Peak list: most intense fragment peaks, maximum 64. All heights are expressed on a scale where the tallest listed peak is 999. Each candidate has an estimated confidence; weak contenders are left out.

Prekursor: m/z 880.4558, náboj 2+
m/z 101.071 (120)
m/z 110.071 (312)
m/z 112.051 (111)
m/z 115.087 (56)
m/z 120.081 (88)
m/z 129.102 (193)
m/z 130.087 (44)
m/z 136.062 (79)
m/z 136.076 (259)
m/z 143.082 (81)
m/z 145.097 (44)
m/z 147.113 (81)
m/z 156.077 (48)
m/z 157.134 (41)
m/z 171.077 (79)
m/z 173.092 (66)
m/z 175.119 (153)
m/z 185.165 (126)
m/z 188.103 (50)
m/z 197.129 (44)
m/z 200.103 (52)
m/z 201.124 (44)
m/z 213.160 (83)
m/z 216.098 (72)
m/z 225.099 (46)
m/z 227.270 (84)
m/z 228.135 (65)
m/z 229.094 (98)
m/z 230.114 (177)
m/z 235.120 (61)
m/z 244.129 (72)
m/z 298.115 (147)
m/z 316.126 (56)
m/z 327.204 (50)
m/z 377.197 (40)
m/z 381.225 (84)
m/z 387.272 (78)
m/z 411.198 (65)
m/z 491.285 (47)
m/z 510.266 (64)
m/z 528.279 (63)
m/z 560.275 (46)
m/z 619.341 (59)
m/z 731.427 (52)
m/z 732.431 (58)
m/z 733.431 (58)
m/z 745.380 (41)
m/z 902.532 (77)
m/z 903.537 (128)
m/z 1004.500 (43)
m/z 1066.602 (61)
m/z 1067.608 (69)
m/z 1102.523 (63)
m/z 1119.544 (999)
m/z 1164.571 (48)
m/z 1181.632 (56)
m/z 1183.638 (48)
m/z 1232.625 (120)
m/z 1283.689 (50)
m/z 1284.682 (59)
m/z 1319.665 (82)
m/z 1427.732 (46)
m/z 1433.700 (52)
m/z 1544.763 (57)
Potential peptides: {"VINNSLPNYNEDVLR": "confident, 99%"}
PTMs: none
Formula: C76H122N22O26
Calculated monoisotopic mass: 1758.8901 Da
Error: +4.0 ppm
Explained intensity: 41%
Observed mass: 1758.897 Da
Order not fixed by the main ion series: V1-I2, P7-Y9, N10-D12, V13-L14
Annotation:
m/z 101.071 (120) [?]
m/z 110.071 (312) [?]
m/z 112.051 (111) [?]
m/z 115.087 (56) [?]
m/z 120.081 (88) [?]
m/z 129.102 (193) [?]
m/z 130.087 (44) [?]
m/z 136.062 (79) [?]
m/z 136.076 (259) [imm Y]
m/z 143.082 (81) [?]
m/z 145.097 (44) [?]
m/z 147.113 (81) [?]
m/z 156.077 (48) [?]
m/z 157.134 (41) [?]
m/z 171.077 (79) [?]
m/z 173.092 (66) [?]
m/z 175.119 (153) [y1]
m/z 185.165 (126) [a2]
m/z 188.103 (50) [?]
m/z 197.129 (44) [?]
m/z 200.103 (52) [?]
m/z 201.124 (44) [?]
m/z 213.160 (83) [b2]
m/z 216.098 (72) [?]
m/z 225.099 (46) [?]
m/z 227.270 (84) [?]
m/z 228.135 (65) [?]
m/z 229.094 (98) [?]
m/z 230.114 (177) [?]
m/z 235.120 (61) [?]
m/z 244.129 (72) [?]
m/z 298.115 (147) [int(NNS-H2O)]
m/z 316.126 (56) [int(NNS)]
m/z 327.204 (50) [b3]
m/z 377.197 (40) [?]
m/z 381.225 (84) [?]
m/z 387.272 (78) [y3]
m/z 411.198 (65) [?]
m/z 491.285 (47) [?]
m/z 510.266 (64) [b5-H2O]
m/z 528.279 (63) [b5]
m/z 560.275 (46) [y9++]
m/z 619.341 (59) [?]
m/z 731.427 (52) [?]
m/z 732.431 (58) [?]
m/z 733.431 (58) [?]
m/z 745.380 (41) [y6]
m/z 902.532 (77) [?]
m/z 903.537 (128) [?]
m/z 1004.500 (43) [?]
m/z 1066.602 (61) [?]
m/z 1067.608 (69) [?]
m/z 1102.523 (63) [y9-NH3]
m/z 1119.544 (999) [y9]
m/z 1164.571 (48) [?]
m/z 1181.632 (56) [?]
m/z 1183.638 (48) [?]
m/z 1232.625 (120) [y10]
m/z 1283.689 (50) [?]
m/z 1284.682 (59) [?]
m/z 1319.665 (82) [y11]
m/z 1427.732 (46) [?]
m/z 1433.700 (52) [y12]
m/z 1544.763 (57) [?]

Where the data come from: Cleaved with trypsin. Fragmentation | HCD.